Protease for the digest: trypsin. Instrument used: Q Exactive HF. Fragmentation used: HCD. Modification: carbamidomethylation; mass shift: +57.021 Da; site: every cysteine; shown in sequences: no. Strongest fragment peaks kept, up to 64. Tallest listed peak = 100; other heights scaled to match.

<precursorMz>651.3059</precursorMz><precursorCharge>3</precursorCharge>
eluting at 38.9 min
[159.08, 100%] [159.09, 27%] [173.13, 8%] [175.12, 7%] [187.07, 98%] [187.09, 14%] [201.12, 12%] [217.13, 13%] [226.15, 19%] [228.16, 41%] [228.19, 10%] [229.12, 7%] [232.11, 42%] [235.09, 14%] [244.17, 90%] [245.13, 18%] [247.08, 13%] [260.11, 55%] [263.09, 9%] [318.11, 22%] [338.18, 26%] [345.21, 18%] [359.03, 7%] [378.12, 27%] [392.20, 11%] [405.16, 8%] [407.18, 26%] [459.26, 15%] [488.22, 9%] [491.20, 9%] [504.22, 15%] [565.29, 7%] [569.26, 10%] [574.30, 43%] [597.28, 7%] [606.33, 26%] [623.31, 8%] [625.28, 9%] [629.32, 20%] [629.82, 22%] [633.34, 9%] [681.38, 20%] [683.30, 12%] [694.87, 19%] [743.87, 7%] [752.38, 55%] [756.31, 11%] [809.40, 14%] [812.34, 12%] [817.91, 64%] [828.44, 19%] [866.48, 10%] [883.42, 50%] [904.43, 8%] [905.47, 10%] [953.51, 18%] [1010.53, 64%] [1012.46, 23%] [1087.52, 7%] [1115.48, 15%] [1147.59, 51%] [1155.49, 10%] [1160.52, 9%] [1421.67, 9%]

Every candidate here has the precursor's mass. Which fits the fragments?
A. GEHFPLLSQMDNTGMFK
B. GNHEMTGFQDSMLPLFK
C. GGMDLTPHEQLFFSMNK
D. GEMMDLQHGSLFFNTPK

It's D: GEMMDLQHGSLFFNTPK. Number of matched b and y ions: 2 for A, 0 for B, 1 for C and 15 for D.

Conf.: very strong, 99%
Fragment annotation: {"a(2)": 159.08, "int(SL-CO)": 173.13, "b(2)": 187.07, "int(SL)": 201.12, "y(2)-H2O": 226.15, "int(DL)": 229.12, "int(MM-CO)": 235.09, "y(2)": 244.17, "int(MD)": 247.08, "int(MM)": 263.09, "b(3)": 318.11, "y(3)": 345.21, "int(MMD)": 378.12, "y(4)": 459.26, "int(MDLQ)": 488.22, "b(9)-H2O++": 491.20, "y(10)-H2O++": 565.29, "y(10)++": 574.30, "y(5)": 606.33, "y(11)-H2O++": 629.32, "y(11)-NH3++": 629.82, "y(12)++": 694.87, "y(13)-NH3++": 743.87, "y(13)++": 752.38, "y(14)-NH3++": 809.40, "y(14)++": 817.91, "y(7)": 866.48, "y(15)++": 883.42, "y(8)": 953.51, "y(9)": 1010.53, "y(10)": 1147.59}